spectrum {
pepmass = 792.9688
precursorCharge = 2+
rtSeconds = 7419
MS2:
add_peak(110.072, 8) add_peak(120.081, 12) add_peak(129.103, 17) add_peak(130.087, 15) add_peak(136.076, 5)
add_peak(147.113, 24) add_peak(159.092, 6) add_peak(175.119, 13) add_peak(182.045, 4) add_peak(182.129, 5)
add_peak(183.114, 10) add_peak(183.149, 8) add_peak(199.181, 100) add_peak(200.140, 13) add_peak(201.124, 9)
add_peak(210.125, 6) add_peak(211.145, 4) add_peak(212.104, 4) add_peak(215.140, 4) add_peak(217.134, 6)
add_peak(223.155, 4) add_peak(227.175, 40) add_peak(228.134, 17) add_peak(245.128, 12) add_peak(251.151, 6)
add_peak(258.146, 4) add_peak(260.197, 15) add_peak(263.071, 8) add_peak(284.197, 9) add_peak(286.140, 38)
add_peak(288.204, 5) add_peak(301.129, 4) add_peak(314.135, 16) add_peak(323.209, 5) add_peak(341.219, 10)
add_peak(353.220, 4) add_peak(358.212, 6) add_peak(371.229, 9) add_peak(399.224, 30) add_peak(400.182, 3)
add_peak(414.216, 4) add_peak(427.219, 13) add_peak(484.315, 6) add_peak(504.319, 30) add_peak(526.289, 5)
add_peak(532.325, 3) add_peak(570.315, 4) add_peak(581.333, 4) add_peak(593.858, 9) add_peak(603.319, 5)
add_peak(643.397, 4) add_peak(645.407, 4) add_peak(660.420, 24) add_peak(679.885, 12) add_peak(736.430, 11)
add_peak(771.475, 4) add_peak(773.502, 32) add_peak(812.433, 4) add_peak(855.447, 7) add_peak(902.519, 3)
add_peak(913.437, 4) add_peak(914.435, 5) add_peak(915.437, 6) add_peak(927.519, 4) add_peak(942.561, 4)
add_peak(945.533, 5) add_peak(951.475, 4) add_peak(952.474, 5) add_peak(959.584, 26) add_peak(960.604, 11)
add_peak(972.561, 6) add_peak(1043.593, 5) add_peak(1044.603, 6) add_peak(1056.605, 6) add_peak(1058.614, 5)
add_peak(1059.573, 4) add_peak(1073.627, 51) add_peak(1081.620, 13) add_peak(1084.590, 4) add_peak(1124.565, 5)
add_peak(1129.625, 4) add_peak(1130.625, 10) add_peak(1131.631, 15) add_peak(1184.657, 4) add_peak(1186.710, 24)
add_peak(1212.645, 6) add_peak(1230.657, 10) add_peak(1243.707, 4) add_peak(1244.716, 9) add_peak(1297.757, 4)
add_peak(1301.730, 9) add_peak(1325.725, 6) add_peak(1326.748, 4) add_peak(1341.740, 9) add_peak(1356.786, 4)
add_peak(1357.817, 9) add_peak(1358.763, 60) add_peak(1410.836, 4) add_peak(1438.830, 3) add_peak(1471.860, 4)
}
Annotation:
147.11 y1
260.20 y2
504.32 y4
660.42 y5
773.50 y6
959.58 y7
1073.63 y8
1186.71 y9
593.86 y9 2+
1301.73 y10
1358.76 y11
679.89 y11 2+
1471.86 y12
736.43 y12 2+
227.18 b2
284.20 b3
399.22 b4
812.43 b7
1081.62 b9
1325.73 b11
1438.83 b12
129.10 y1-H2O
130.09 y1-NH3
643.40 y5-NH3
942.56 y7-NH3
1056.61 y8-NH3
1341.74 y11-NH3
581.33 b10-NH3 2+
199.18 a2
371.23 a4
1410.84 a12
200.14 IN-CO internal
217.13 PF-CO internal
228.13 IN internal
245.13 PF internal
286.14 LGD internal
301.13 NW internal
358.21 PFL internal
400.18 GDIN internal
414.22 INW internal
570.32 NWLR internal
120.08 imm(F)
159.09 imm(W)
Putative IDs:
  LLGDINWLRPFLK: very high
Modifications: none
Calculated monoisotopic mass: 1583.9188 Da
Matched intensity: 68%
Order not shown by the fragments: P10-F11

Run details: The sample was taken from Mus musculus. Tissue lysed, protein reduced/alkylated, digested (Trypsin/Lys-C on S-traps or LysN in urea), MCX/C18 cleanup; nanoLC C18 on Q Exactive Plus (top10 DDA) or EvoSep One with Orbitrap Fusion (DIA, 16 m/z windows). Conditions of this sample: genotype: wild type. Digestion enzyme: trypsin. Ions fragmented via HCD.